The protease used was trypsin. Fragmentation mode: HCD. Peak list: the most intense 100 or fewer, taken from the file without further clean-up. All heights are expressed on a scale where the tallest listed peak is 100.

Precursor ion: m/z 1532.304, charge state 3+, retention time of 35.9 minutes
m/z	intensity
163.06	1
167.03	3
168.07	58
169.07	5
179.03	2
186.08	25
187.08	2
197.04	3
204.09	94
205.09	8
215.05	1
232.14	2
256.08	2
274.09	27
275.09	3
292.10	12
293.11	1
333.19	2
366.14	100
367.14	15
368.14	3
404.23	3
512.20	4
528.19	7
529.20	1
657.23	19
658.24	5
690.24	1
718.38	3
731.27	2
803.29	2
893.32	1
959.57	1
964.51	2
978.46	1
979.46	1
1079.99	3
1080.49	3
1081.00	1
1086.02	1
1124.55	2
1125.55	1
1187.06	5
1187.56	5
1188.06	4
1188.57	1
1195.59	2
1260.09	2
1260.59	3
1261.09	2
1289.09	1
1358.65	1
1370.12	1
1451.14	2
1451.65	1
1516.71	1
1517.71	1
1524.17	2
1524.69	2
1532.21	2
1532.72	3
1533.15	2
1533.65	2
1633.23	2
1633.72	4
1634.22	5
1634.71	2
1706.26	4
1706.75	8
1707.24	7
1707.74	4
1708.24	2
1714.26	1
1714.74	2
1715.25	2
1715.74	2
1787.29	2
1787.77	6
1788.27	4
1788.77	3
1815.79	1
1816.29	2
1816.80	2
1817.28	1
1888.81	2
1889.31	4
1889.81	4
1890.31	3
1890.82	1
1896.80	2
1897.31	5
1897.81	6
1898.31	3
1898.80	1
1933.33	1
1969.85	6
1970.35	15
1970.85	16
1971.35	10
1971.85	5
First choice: ITPNNN(+2424.87)GTYAC(+57.02)FVSNLATGR
ID confidence: fairly confident, 90%
Lower-ranked matches: none
Matched intensity: 68% | Bonds covered: 10 of 19 | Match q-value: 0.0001 | Measured neutral mass: 4593.890 Da | Stretches of unproven order: I1-T2, P3-N6, G7-T8, F12-V13, S14-L16, G19-R20
Peak annotations:
232.14: y2
333.19: y3
404.23: y4
718.38: y7
964.51: y9
1124.55: y10
1195.59: y11
1358.65: y12
1516.71: y14
978.46: y18^2
168.07: ox HexNAc-2H2O
186.08: ox HexNAc-H2O
204.09: ox HexNAc
274.09: ox NeuAc-H2O
292.10: ox NeuAc
366.14: ox HexHexNAc
512.20: ox HexHexNAcFuc
528.19: ox Hex2HexNAc
657.23: ox HexHexNAcNeuAc
1187.06: Y1^2
1260.09: Y1+Fuc^2
169.07: ox HexNAc-2H2O+i
187.08: ox HexNAc-H2O+i
205.09: ox HexNAc+i
275.09: ox NeuAc-H2O+i
293.11: ox NeuAc+i
367.14: ox HexHexNAc+i
368.14: ox HexHexNAc+2i
529.20: ox Hex2HexNAc+i
658.24: ox HexHexNAcNeuAc+i
1125.55: y10+i
1187.56: Y1^2+i
1188.06: Y1^2+2i
1260.59: Y1+Fuc^2+i
1261.09: Y1+Fuc^2+2i
1517.71: y14+i